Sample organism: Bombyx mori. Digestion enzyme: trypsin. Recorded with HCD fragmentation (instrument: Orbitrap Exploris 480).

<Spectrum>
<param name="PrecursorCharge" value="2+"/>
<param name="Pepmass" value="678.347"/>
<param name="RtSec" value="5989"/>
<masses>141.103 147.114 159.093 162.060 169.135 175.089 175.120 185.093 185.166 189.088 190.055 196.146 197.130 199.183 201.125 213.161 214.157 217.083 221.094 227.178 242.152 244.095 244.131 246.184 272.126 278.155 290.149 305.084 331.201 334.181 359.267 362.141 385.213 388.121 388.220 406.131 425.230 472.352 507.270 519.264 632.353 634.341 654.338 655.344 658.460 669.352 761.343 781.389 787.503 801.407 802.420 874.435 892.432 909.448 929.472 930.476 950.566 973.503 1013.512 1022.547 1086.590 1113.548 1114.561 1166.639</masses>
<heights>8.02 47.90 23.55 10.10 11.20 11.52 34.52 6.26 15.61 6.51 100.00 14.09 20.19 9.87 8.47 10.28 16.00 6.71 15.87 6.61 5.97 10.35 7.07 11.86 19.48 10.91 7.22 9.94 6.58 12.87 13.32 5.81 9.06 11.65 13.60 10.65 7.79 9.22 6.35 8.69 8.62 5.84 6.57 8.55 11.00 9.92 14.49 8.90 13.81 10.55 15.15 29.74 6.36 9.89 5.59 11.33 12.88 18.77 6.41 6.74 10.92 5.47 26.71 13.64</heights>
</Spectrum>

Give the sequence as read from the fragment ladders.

The precursor ion at m/z 678.347 carries charge 2+, so its neutral mass is 1354.679 Da.

The y ladder begins at 19.018 (water plus a proton) and is read from the C-terminus:
y1 147.114: +128.096 = K
y2 246.184: +99.070 = V
y3 359.267: +113.083 = L/I
y4 472.352: +113.085 = L/I
y6 658.460: +186.108 = a gap that may be S + V (this step gives no order)
y7 787.503: +129.043 = E
y8 950.566: +163.063 = Y
y10 1166.639: +216.073 = a gap that may be D + T, or E + S (this step gives no order)
Going from the last y ion to the whole peptide (MH+): 189.05 = M(+15.99) with the terminal +42.01

b ions: N-terminus first, starting mass one proton (1.007):
b1 190.055: +189.048 = M(+15.99) with the terminal +42.01
b2 305.084: +115.029 = D
b3 406.131: +101.047 = T

That gives (+42.01)-M(+15.99)DTYE[gap 186.108]LLVK; these steps do not settle the rest. I and L are not distinguished.

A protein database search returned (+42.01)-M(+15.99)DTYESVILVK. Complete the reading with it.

186.108 = SV (calculated 186.100)
Total: 1354.669 Da calculated, 1354.679 Da from the precursor.

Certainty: 0.99
Ion assignments:
- 190.06: b1+
- 147.11: y1+
- 787.50: y7+
- 1166.64: y10+
- 359.27: y3+
- 950.57: y8+
- 246.18: y2+
- 388.12: b3-H2O+
- 658.46: y6+
- 406.13: b3+
- 162.06: a1+
- 305.08: b2+
- 472.35: y4+